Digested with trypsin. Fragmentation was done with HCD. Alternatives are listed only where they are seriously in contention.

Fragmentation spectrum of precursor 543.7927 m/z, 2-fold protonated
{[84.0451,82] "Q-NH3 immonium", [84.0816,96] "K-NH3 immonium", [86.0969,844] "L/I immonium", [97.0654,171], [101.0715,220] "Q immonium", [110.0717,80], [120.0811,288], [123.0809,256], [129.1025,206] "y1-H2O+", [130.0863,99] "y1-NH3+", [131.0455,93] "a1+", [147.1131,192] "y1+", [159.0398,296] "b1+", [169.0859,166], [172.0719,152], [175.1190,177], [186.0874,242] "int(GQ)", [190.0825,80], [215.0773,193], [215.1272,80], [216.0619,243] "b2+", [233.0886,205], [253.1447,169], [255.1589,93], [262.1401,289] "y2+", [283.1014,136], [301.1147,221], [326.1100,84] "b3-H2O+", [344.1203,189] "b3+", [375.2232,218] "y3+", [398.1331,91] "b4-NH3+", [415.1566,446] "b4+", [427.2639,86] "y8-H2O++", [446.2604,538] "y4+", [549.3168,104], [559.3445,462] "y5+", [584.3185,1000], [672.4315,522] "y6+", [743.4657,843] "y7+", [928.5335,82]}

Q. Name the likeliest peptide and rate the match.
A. [Carbamyl]-N[Deamidated]GQALLALDK
Est. probability: 98%

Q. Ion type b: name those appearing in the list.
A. b1, b2, b3 and b4.

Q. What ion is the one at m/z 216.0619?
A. Ion b2+ is the peak at m/z 216.0619: the first 2 residues (NG), charge 1+.

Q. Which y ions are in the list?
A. y1, y2, y3, y4, y5, y6 and y7.

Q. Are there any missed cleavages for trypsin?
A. It has none.